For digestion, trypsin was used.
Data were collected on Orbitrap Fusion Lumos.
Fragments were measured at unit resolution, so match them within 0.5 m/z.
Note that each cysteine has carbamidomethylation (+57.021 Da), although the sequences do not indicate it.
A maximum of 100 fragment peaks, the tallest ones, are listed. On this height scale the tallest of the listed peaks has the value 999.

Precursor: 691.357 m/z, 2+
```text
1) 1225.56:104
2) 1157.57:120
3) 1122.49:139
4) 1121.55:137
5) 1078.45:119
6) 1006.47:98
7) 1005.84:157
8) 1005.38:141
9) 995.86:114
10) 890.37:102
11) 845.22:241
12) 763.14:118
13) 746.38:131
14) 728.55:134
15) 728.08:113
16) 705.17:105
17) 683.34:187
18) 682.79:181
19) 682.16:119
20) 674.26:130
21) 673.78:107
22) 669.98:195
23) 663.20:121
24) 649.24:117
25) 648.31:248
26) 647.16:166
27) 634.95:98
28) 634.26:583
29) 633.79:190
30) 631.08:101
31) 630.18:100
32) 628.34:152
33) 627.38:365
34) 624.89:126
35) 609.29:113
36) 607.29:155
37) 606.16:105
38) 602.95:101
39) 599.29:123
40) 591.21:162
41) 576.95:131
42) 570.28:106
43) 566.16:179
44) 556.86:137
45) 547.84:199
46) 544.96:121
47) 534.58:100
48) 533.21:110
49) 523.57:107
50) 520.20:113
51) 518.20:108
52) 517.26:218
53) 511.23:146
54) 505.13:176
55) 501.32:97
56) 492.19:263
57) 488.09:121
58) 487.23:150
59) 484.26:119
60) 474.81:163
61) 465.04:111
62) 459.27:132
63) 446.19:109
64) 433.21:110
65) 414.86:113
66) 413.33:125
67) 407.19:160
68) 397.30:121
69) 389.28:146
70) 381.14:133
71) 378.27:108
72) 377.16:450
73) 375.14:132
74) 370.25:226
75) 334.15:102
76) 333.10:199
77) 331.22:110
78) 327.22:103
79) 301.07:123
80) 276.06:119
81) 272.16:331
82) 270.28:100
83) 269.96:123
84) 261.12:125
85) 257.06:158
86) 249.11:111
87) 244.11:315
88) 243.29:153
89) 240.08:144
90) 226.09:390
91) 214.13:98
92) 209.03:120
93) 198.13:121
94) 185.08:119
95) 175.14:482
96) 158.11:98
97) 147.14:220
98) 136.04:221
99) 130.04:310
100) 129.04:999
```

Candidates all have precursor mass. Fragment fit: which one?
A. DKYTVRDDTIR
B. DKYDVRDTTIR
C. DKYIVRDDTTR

C (DKYIVRDDTTR). Ion matches (b and y): 10 for A, 9 for B and 15 for C.

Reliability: near certain
Peak annotations: imm. Y = 136.04, y1-NH3 = 158.11, y1 = 175.14, b2-H2O = 226.09, b2 = 244.11, y2 = 276.06, y3 = 377.16, y3 M+1 = 378.27, b3-H2O = 389.28, b3 = 407.19, y4 = 492.19, b4 = 520.20, y5 = 607.29, y10^2 = 634.26, b7 = 890.37, b8 = 1005.38